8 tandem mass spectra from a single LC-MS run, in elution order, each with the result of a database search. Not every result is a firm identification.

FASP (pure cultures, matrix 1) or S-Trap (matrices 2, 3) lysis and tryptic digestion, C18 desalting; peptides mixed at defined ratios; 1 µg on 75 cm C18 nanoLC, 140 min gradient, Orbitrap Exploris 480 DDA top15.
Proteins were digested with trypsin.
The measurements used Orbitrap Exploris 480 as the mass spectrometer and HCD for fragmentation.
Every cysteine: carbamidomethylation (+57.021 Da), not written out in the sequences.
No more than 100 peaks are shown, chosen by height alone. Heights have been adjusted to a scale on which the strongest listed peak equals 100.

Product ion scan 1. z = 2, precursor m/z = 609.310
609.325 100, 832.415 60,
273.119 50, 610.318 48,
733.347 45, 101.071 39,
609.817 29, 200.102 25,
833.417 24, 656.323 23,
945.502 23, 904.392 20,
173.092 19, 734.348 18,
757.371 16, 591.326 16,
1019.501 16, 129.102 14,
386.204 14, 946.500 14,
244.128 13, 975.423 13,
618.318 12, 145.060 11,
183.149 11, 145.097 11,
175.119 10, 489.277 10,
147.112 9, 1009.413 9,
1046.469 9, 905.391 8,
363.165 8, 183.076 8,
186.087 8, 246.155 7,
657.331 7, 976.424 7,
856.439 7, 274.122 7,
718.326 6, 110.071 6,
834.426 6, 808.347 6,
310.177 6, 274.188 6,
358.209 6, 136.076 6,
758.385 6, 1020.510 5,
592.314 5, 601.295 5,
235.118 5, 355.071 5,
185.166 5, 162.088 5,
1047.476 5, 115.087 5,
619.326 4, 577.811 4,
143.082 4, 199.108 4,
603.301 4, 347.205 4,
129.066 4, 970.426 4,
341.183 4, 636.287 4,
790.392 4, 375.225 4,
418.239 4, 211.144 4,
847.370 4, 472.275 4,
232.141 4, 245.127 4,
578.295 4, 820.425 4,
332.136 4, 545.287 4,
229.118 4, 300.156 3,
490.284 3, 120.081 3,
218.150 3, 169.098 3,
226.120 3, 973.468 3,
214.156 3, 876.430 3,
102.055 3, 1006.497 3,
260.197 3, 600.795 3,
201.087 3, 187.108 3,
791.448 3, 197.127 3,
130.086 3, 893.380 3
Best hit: SGQIVDEAATAR (prob. 99%)
Theoretical neutral mass: 1216.6048 Da
Fragment ions:
101.071  Q immonium
102.055  E immonium
145.060  b2
175.119  y1
245.127  a3
246.155  y2
273.119  b3
274.122  b3+i
347.205  y3
358.209  a4
386.204  b4
418.239  y4
489.277  y5
490.284  y5+i
600.795  prec-NH3²⁺
601.295  y6-NH3
618.318  y6
619.326  y6+i
733.347  y7
734.348  y7+i
832.415  y8
833.417  y8+i
834.426  y8+2i
945.502  y9
946.500  y9+i
Further peaks fit a co-eluting peptide: TAAAGEDANWGR [z=2] - b2 173.092, y2 232.141, b3 244.128, y5 603.301, y6 718.326, y7 847.370, y8 904.392, y9 975.423, y10 1046.469

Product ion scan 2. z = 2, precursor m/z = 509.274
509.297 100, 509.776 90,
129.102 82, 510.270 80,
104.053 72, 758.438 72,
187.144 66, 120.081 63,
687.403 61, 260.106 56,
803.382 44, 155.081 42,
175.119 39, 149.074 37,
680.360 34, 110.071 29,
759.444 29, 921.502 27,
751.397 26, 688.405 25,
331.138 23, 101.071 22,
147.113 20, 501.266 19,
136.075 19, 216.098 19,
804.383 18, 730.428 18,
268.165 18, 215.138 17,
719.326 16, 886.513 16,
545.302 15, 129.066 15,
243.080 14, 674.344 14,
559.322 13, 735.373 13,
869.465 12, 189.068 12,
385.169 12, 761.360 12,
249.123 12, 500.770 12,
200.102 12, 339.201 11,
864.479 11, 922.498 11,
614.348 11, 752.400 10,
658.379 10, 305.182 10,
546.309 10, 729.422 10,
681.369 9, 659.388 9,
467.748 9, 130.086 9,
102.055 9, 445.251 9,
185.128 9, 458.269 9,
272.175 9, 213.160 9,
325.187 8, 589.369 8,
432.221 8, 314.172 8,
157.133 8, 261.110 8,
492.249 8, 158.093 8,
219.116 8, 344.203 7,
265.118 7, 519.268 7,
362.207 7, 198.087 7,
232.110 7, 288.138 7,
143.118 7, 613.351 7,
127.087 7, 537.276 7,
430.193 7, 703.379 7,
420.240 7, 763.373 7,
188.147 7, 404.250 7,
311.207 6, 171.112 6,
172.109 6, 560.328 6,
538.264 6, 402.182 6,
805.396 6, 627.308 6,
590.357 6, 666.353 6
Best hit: MQAPSVVSAK (prob. 99%)
Theoretical neutral mass: 1016.5325 Da
Fragment ions:
101.071  Q immonium
104.053  M immonium
129.102  y1-H2O
130.086  y1-NH3
147.113  y1
232.110  a2
243.080  b2-NH3
260.106  b2
261.110  b2+i
305.182  y3
331.138  b3
344.203  y7²⁺
404.250  y4
590.357  y6
687.403  y7
688.405  y7+i
758.438  y8
759.444  y8+i
869.465  y9-NH3

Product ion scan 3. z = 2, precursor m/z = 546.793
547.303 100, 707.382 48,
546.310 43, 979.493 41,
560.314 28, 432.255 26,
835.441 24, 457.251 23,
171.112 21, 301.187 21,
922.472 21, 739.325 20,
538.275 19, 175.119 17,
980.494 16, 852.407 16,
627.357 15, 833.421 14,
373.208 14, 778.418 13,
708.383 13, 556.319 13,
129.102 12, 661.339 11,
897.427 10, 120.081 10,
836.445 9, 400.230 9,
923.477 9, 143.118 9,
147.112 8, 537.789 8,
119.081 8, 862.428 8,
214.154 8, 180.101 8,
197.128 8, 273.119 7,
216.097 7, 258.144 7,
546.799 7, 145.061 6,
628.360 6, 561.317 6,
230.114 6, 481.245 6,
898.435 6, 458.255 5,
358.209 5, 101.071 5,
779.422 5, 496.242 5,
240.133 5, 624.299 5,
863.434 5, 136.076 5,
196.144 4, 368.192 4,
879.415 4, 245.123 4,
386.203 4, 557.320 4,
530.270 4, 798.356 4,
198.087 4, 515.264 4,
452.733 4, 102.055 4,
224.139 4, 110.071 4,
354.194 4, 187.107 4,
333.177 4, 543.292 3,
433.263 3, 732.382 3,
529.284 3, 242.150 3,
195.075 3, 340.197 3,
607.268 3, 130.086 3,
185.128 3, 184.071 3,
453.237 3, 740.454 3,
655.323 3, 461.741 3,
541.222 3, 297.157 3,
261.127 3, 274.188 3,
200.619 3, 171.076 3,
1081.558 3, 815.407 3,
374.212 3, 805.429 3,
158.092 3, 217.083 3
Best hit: LGSGAFQGTVR (prob. 99%)
Theoretical neutral mass: 1091.5724 Da
Fragment ions:
101.071  Q immonium
120.081  F immonium
143.118  a2
145.061  GS internal
158.092  y1-NH3
171.112  b2
175.119  y1
198.087  SGA-H2O internal
216.097  SGA internal
240.133  b3-H2O
258.144  b3
273.119  GSGA internal
274.188  y2
297.157  b4-H2O
354.194  y6²⁺
358.209  y3-NH3
368.192  b5-H2O
386.203  b5
432.255  y4
452.733  y9-H2O²⁺
453.237  y9-H2O²⁺+i
461.741  y9²⁺
481.245  y10-H2O²⁺
515.264  b6-H2O
537.789  prec-H2O²⁺
538.275  prec-NH3²⁺
543.292  y5-NH3
560.314  y5
561.317  y5+i
707.382  y6
708.383  y6+i
778.418  y7
779.422  y7+i
835.441  y8
836.445  y8+i
922.472  y9
923.477  y9+i
979.493  y10
980.494  y10+i
Further peaks fit a co-eluting peptide: EKPQEGEVIAVGPGAR [z=3] - y4 400.230, y5 457.251, y6 556.319, y7 627.357, b7 798.356, b8 897.427

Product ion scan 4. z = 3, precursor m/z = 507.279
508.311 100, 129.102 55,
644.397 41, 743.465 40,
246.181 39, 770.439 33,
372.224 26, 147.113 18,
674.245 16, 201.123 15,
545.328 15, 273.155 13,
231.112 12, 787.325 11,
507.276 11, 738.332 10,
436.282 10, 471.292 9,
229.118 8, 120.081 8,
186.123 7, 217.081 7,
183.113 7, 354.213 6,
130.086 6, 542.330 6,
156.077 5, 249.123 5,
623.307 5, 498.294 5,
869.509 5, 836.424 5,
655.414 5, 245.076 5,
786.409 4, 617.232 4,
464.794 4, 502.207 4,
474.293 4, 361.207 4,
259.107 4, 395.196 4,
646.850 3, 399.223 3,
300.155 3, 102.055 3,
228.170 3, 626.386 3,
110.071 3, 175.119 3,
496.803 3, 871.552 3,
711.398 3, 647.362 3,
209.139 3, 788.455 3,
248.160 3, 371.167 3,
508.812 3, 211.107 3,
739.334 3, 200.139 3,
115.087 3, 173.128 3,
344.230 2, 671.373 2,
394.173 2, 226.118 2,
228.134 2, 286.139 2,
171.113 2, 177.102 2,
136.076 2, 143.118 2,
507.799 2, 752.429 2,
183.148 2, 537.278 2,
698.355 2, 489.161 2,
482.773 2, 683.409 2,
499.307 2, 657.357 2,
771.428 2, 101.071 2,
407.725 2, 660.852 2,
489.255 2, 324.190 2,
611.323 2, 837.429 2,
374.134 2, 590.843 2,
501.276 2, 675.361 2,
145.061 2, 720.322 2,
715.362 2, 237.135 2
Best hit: QVAGSIKGELAQYR (prob. 65%); or TIRDTMRATEVVK (prob. 10%)
More than one sequence is compatible with the scan.
Fragment ions (first sequence):
101.071  a1
102.055  E immonium
136.076  Y immonium
175.119  y1
200.139  a2
211.107  b2-NH3
228.134  b2
501.276  prec-H2O³⁺
507.276  prec³⁺
537.278  y4
646.850  y12²⁺
836.424  y7
837.429  y7+i
Further peaks fit a co-eluting peptide: EVLGDMSGAH [z=2] - y1 156.077, b2 229.118, y4 371.167, b4 399.223, y5 502.207, y6 617.232

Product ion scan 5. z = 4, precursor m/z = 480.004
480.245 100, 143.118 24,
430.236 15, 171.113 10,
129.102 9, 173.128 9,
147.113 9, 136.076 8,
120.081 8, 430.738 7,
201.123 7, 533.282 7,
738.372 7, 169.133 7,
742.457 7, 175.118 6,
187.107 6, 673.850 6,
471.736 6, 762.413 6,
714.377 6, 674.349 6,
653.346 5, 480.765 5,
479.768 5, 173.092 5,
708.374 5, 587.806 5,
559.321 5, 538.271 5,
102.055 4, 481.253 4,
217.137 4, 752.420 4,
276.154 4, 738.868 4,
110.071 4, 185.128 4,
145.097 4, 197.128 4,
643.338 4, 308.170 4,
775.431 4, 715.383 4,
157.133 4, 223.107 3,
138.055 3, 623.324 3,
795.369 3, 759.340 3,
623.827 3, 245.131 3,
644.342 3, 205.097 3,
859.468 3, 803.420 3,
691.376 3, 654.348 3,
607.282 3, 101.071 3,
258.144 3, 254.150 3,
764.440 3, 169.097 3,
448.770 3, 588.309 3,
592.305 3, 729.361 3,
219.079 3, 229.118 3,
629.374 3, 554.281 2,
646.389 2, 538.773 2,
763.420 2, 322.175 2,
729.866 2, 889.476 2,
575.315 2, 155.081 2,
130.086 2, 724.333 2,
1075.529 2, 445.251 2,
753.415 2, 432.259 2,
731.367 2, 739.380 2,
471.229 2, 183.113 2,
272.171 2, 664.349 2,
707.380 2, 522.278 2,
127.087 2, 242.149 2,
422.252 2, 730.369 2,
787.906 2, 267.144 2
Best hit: GLATVETAVDAHVVNQHR (prob. 99%)
Theoretical neutral mass: 1915.9864 Da
Fragment ions:
101.071  Q immonium
102.055  E immonium
110.071  H immonium
143.118  a2
171.113  b2
175.118  y1
242.149  b3
308.170  AHV internal
538.271  y9²⁺
538.773  y9²⁺+i
554.281  y4
587.806  y10²⁺
588.309  y10²⁺+i
623.324  y11²⁺
623.827  y11²⁺+i
653.346  y5
654.348  y5+i
673.850  y12²⁺
674.349  y12²⁺+i
729.361  y13-H2O²⁺
729.866  y13-H2O²⁺+i
730.369  y13-H2O²⁺+2i
738.372  y13²⁺
738.868  y13²⁺+i
752.420  y6
787.906  y14²⁺
803.420  b16²⁺
889.476  y7
1075.529  y9
Further peaks fit a co-eluting peptide: VPAVSAWTK [z=2] - y1 147.113, b2 197.128, y5 592.305, y6 691.376, y7 762.413, y8 859.468

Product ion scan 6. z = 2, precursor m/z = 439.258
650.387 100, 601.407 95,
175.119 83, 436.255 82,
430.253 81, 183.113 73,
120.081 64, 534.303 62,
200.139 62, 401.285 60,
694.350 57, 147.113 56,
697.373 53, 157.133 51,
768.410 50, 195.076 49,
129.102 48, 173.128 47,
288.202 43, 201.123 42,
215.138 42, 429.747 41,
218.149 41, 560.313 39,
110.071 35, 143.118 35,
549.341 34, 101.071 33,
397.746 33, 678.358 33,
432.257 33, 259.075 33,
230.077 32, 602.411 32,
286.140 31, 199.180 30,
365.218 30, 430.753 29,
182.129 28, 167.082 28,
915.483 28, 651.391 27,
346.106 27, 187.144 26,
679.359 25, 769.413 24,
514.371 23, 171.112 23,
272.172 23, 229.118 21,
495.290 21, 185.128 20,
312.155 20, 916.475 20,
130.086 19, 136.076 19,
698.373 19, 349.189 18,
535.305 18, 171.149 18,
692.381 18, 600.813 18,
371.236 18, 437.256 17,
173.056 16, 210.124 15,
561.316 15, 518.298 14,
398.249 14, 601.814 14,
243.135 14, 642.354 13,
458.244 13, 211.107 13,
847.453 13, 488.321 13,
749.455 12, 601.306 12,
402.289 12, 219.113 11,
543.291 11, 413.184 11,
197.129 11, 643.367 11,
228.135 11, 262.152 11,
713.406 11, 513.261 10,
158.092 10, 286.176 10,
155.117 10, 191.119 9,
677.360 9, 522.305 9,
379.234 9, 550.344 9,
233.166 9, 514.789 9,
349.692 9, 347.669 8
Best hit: QVTLAFAK (prob. 99%)
Theoretical neutral mass: 876.5069 Da
Fragment ions:
101.071  a1
120.081  F immonium
129.102  y1-H2O
130.086  y1-NH3
147.113  y1
200.139  a2
201.123  y2-NH3
210.124  b2-H2O
211.107  b2-NH3
218.149  y2
228.135  b2
286.176  TLA internal
312.155  b3-NH3
365.218  y3
430.253  prec-H2O²⁺
430.753  prec-H2O²⁺+i
436.255  y4
437.256  y4+i
495.290  b5-H2O
549.341  y5
550.344  y5+i
642.354  b6-H2O
650.387  y6
651.391  y6+i
749.455  y7
Further peaks fit a co-eluting peptide: IGDIFAHQGISR [z=3] - b2 171.112, y1 175.119, y2 262.152, b3 286.140, y4 432.257, y5 560.313, y6 697.373, y7 768.410, y8 915.483

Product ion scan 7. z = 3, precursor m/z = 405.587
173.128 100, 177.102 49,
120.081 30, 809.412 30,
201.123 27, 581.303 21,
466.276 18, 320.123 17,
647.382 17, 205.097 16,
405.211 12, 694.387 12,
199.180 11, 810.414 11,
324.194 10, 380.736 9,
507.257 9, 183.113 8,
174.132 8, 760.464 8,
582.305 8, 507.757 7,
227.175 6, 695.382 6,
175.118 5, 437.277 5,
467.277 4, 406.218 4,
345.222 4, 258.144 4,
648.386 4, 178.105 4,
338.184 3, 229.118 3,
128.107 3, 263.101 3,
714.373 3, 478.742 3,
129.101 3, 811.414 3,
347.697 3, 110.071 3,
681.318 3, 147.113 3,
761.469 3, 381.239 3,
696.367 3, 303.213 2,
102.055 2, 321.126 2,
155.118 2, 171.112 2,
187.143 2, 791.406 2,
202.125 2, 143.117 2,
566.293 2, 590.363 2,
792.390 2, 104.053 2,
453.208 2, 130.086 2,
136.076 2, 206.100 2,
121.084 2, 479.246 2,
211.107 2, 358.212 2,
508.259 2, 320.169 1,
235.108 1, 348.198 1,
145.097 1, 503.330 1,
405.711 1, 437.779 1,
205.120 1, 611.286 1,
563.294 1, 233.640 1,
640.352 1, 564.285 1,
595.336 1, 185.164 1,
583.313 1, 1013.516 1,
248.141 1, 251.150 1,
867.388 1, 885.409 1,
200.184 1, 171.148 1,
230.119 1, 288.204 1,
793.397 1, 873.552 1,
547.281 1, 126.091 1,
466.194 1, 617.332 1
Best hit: EVLLLGSSLKR (prob. 99%)
Theoretical neutral mass: 1213.7394 Da
Fragment ions:
102.055  a1
175.118  y1
201.123  a2
202.125  a2+i
211.107  b2-H2O
229.118  b2
230.119  b2+i
303.213  y2
324.194  y6²⁺
380.736  y7²⁺
381.239  y7²⁺+i
437.277  y8²⁺
437.779  y8²⁺+i
503.330  y4
590.363  y5
647.382  y6
648.386  y6+i
760.464  y7
761.469  y7+i
873.552  y8
Further peaks fit a co-eluting peptide: SLGFDIDYRK [z=3] - y1 147.113, b3 258.144, b4 405.211, y3 466.276, y4 581.303, y5 694.387, y6 809.412

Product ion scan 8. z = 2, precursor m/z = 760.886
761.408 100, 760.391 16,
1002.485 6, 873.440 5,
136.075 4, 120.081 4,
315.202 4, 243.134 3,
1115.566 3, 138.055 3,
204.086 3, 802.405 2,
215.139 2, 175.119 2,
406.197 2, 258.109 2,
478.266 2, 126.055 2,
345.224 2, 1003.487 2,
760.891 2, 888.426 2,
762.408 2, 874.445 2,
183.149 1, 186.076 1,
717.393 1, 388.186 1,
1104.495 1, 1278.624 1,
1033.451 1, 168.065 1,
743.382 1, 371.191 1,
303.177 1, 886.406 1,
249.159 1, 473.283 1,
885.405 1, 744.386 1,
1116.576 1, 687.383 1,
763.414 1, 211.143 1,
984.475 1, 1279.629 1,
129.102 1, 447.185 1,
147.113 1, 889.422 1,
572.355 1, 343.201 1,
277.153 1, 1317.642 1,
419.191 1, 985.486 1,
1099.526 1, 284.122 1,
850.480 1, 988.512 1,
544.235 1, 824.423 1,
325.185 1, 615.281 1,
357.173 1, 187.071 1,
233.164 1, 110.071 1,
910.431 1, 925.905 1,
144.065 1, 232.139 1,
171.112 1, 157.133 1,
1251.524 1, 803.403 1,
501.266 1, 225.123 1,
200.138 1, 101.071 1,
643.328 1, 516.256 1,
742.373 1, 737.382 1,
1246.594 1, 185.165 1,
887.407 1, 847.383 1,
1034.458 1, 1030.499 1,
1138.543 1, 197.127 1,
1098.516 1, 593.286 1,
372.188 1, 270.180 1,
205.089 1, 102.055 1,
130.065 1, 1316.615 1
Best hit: ELYLEADDVAVAGR (prob. 99%)
Theoretical neutral mass: 1519.7518 Da
Fragment ions:
102.055  a1
136.075  Y immonium
175.119  y1
215.139  a2
225.123  b2-H2O
232.139  y2
243.134  b2
270.180  VAV internal
303.177  y3
388.186  b3-H2O
406.197  b3
473.283  y5
501.266  b4-H2O
572.355  y6
687.383  y7
802.405  y8
803.403  y8+i
873.440  y9
874.445  y9+i
984.475  y10-H2O
985.486  y10-H2O+i
1002.485  y10
1003.487  y10+i
1115.566  y11
1116.576  y11+i
1278.624  y12
1279.629  y12+i